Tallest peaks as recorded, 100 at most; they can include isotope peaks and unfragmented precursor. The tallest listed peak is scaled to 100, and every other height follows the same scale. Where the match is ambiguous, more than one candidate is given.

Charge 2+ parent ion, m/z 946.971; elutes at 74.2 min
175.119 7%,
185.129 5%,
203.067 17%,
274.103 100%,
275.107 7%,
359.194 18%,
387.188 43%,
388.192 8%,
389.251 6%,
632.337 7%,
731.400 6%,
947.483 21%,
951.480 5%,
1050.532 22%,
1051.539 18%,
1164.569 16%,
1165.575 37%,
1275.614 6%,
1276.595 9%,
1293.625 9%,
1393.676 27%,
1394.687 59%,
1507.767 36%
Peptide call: SDAIITQNGFDVQDTLR (0.99)
PTMs: none | Elemental formula: C80H129N23O30 | Calculated monoisotopic mass: 1891.9276 Da | Share of listed intensity explained: 63% | Bonds covered: 10 of 16 | Neutral mass: 1891.927 Da
Peak identities: 175.119: y1 | 185.129: internal AI | 203.067: b2 | 274.103: b3 | 275.107: b3 13C | 359.194: a4 | 387.188: b4 | 388.192: b4 13C | 389.251: y3 | 632.337: y5 | 731.400: y6 | 1050.532: y9 | 1051.539: y9 13C | 1164.569: y10 | 1393.676: y12

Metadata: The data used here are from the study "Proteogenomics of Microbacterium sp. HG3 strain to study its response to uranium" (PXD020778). Sampled organism(s): Microbacterium sp. Conditions of this sample: strain: HG3. Cleavage enzyme: trypsin. Note that the instrument was Q Exactive HF.